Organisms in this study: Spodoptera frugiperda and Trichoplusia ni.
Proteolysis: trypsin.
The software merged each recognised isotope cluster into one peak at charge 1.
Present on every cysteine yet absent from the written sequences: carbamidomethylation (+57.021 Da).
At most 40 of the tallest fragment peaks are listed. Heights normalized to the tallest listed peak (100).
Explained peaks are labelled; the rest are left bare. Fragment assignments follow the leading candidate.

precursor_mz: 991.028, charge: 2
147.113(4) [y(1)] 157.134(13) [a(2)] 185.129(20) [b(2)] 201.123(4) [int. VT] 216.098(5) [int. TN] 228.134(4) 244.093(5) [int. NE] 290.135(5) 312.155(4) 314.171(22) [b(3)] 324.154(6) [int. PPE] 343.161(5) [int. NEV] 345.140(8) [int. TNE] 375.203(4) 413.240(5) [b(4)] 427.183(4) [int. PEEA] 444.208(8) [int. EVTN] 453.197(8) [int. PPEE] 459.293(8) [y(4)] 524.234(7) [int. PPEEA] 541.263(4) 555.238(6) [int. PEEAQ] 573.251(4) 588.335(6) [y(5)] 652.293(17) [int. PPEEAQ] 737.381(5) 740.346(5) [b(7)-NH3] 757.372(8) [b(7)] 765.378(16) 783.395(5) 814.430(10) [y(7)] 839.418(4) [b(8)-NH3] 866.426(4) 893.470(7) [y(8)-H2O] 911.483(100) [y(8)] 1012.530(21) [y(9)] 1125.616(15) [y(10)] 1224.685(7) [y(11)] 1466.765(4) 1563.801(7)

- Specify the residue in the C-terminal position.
  It is lysine (K).

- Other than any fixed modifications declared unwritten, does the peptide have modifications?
  No, there is none to report.

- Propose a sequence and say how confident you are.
  AIEVTNEVLTPPEEAQIK [0.99]

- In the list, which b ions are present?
  b2, b3, b4 and b7.

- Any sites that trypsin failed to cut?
  Zero.

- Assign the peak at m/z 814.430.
  For m/z 814.430, the assignment is y(7): the last 7 residues (PEEAQIK), charge 1+.

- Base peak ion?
  It is y(8) at m/z 911.483: the last 8 residues (PPEEAQIK), charge 1+.